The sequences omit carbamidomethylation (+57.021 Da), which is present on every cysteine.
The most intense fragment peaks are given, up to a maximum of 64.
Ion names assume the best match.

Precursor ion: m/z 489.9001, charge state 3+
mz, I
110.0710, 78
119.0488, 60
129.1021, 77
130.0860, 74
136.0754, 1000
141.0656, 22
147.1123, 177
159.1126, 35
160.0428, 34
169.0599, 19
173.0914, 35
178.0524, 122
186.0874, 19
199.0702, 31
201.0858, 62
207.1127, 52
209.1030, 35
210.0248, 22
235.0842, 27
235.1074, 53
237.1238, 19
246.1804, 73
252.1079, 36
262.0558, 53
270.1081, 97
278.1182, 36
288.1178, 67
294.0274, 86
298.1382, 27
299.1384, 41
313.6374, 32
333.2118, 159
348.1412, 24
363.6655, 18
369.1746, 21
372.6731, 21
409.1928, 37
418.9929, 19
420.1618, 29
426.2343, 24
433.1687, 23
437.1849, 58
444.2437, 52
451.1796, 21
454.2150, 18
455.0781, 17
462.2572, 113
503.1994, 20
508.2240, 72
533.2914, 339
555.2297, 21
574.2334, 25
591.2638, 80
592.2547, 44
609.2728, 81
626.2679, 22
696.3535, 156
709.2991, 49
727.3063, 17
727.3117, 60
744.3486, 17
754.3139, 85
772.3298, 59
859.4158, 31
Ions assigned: 147.1123 y1 +K, 246.1804 y2 +V, 333.2118 y3 +S, 462.2572 y4 +E, 533.2914 y5 +A, 696.3535 y6 +Y, 859.4158 y7 +Y, 186.0874 b2 +AN, 437.1849 b4 +NH, 508.2240 b5 +A, 609.2728 b6 +T, 772.3298 b7 +Y, 129.1021 y1-H2O, 130.0860 y1-NH3, 444.2437 y4-H2O, 169.0599 b2-NH3, 420.1618 b4-NH3, 591.2638 b6-H2O, 409.1928 a4, 173.0914 internal AT, 201.0858 internal AE, 207.1127 internal YA-CO, 209.1030 internal HA, 235.1074 internal YA, 252.1079 internal NH, 270.1081 internal AES-H2O, 288.1178 internal AES, 451.1796 internal YAES, 110.0710 imm(H), 136.0754 imm(Y)
Suggested sequence: ANNHATYYAESVK
Assignment confidence: 99%
Chemical formula: C64H94N18O22
Mass error: -0.4 ppm
Matched intensity: 73%
Bond coverage: 10 of 12
Protein match: Immunoglobulin heavy variable 6-6 (Ighv6-6, A0A075B5T3)
Observed mass: 1466.678 Da
Order not fixed by the main ion series: A1-N2, N3-H4

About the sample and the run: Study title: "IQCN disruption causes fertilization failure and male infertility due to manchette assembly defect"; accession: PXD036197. Origin (species): Mus musculus. The study examines how loss of the IQ-motif protein IQCN causes sperm head defects and fertilization failure. Calmodulin was immunoprecipitated from testes of wild-type and Iqcn knockout mice (two per group) and co-precipitated proteins were quantified label-free by LC-MS to find calmodulin-binding proteins altered by IQCN loss. Sample conditions: strain: C57BL/6J; material: testis; time: 8 weeks of age; extract: calmodulin immunoprecipitation eluate. The protease here was trypsin. Instrument = Q Exactive HF. Processing: isotope clusters collapsed and converted to charge 1; other peaks left as measured.